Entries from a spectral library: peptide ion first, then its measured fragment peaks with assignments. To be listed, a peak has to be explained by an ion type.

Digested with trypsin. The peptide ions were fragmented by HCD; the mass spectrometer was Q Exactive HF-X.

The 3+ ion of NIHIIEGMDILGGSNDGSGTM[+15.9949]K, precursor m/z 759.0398
104.0547	6	imm M
129.1041	6	y1-H2O
147.1150	10	y1
171.1147	5	internal LG
294.1525	6	y2
304.0995	8	internal GMD
365.1981	16	b3
433.1434	5	internal EGMD
452.2234	9	y4
478.2862	25	b4
512.2560	23	b9++
532.2805	6	y6-CH4SO
539.2516	5	y5
570.2598	9	y12++
591.3699	22	b5
596.2794	21	y6
711.3054	10	y7
720.4134	18	b6
777.4368	16	b7
825.3510	11	y8
905.4042	9	y10-CH4SO
908.4765	9	b8
912.3794	9	y9
962.4307	32	y11-CH4SO
969.4070	22	y10
1008.4153	9	y11-H2O
1023.5063	100	b9
1026.4282	78	y11
1075.5176	9	y12-CH4SO
1136.5929	41	b10
1139.5171	15	y12
ID confidence: confident, 99%

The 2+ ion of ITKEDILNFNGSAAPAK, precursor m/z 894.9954
129.1041	70	y1-H2O
147.1149	21	y1
187.1471	9	a2
215.1421	11	b2
230.1530	17	internal TK
315.2069	100	y3
386.2449	25	y4
472.2827	23	b4
486.2629	10	internal KEDI
587.3110	30	b5
601.3383	12	y7
672.4033	9	a6
700.3925	35	b6
715.3828	21	y8
787.9235	41	y15++
813.4824	15	b7
838.4487	19	y16++
862.4520	24	y9
976.4969	51	y10
1089.5818	51	y11
1202.6681	17	y12
1317.6929	22	y13
1446.7432	24	y14
1474.7732	14	b14
ID confidence: fairly confident, 90%